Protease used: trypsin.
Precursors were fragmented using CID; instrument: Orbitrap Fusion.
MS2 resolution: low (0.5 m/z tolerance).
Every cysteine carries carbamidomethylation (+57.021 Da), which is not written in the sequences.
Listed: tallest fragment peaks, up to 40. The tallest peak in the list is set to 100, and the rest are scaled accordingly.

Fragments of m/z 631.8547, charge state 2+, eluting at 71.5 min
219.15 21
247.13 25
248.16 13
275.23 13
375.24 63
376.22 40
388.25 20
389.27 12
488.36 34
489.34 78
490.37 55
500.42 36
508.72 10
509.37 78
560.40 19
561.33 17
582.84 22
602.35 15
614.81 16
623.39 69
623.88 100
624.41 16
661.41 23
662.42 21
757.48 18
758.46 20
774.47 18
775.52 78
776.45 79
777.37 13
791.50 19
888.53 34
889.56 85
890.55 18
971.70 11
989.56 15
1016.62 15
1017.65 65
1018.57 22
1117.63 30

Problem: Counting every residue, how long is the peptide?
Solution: The peptide is 11 residues long.

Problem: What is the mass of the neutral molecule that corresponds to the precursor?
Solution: (m/z − 1.00728) × 2 = 1261.695 Da.

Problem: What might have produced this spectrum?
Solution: VFQINTATLQK
Confidence: 0.99

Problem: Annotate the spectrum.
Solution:
219.15 a2
247.13 b2
275.23 y2
375.24 b3
388.25 y3
488.36 b4
489.34 y4
560.40 y5
602.35 b5
661.41 y6
757.48 y7-H2O or b7-NH3
758.46 y7-NH3
774.47 b7
775.52 y7
888.53 y8
1016.62 y9

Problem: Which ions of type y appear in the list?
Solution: y2, y3, y4, y5, y6, y7, y8 and y9.

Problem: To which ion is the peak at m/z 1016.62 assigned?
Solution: m/z 1016.62 represents y9, namely the last 9 residues (QINTATLQK), charge 1+.

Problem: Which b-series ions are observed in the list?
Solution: b2, b3, b4, b5 and b7.

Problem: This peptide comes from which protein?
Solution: Beta-adaptin appendage C-terminal subdomain domain-containing protein (AB1Y20_007749, A0AB34IUV0), residues 211 to 221.